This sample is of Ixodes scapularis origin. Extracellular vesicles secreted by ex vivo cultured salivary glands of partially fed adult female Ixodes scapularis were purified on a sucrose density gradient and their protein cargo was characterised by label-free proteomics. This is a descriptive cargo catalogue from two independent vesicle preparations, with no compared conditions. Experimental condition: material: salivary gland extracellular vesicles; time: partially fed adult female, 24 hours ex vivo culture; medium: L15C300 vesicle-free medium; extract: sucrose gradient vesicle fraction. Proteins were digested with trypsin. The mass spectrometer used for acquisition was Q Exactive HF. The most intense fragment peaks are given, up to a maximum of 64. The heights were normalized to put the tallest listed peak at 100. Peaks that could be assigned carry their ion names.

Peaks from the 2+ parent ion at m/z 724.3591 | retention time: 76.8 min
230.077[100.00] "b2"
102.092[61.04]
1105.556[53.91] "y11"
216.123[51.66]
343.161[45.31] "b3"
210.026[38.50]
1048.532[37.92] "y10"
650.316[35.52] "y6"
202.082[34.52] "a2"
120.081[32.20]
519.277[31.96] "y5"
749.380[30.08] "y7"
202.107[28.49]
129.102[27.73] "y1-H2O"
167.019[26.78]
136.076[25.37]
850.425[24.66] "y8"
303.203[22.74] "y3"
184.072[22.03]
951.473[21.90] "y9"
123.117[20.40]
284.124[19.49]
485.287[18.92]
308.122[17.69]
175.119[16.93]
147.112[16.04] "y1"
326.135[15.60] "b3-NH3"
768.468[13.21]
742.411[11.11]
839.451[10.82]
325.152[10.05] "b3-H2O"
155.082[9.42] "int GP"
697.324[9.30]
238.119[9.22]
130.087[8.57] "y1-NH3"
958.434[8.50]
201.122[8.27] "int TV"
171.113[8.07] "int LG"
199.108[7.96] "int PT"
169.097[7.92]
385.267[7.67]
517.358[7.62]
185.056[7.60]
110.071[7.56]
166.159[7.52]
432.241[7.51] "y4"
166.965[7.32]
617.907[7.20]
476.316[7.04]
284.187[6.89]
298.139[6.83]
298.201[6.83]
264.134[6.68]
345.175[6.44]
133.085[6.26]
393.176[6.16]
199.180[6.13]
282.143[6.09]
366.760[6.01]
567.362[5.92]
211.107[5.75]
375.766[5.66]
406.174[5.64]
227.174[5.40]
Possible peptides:
  NDLGPTTVMSEGVK: 99%
Share of listed intensity explained: 48%; Cleavages seen: 11 of 13; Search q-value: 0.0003; Protein: Flavonol reductase/cinnamoyl-CoA reductase, putative (8030073, B7PJY6); Neutral mass: 1446.704 Da; Order taken from the database: N1-D2, G12-V13